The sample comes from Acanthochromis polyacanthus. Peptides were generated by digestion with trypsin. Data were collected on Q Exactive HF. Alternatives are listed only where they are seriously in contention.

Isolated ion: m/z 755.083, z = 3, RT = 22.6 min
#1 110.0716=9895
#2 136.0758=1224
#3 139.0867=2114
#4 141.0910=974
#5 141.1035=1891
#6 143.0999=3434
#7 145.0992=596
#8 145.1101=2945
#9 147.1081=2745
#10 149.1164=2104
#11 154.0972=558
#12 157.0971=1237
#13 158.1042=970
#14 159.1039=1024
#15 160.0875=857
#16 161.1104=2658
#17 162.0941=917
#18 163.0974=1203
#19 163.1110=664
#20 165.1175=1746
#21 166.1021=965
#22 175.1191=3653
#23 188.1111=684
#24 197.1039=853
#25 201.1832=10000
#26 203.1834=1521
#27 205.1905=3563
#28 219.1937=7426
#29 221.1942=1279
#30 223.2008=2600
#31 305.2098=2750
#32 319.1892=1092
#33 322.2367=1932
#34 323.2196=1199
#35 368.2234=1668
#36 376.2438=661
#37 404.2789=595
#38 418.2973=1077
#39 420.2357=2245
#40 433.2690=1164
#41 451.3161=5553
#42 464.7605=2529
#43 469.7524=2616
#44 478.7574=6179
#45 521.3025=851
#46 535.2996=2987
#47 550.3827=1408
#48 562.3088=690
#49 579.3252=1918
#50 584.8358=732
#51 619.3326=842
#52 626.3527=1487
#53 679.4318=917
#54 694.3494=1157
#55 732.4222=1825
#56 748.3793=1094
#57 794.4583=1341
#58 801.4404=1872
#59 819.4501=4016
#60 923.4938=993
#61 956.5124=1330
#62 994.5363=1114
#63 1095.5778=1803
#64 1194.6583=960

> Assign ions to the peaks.
y1 +K(itraq8) = 451.3161 | y2 +V = 550.3827 | y3 +E = 679.4318 | y4 +D = 794.4583 | y5 +E = 923.4938 | y6 +A = 994.5363 | y7 +T = 1095.5778 | y8 +V = 1194.6583 | b1 +(itraq8)-Q = 433.2690 | b2 +E = 562.3088 | b3 +G = 619.3326 | b4 +L = 732.4222 | b5 +S = 819.4501 | b6 +H = 956.5124 | b6++ = 478.7574 | b7++ +L = 535.2996 | b8++ +V = 584.8358 | b5-H2O = 801.4404 | b6-H2O++ = 469.7524 | b9-H2O++ = 626.3527 | immonium H = 110.0716 | tag ion = 305.2098

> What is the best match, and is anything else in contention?
(itraq8)-QEGLSHLVTAEDEVK(itraq8)
Est. probability: 99%

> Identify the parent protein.
Microtubule-associated protein 1Ab (A0A3Q1EYE7), residues 1115 to 1129.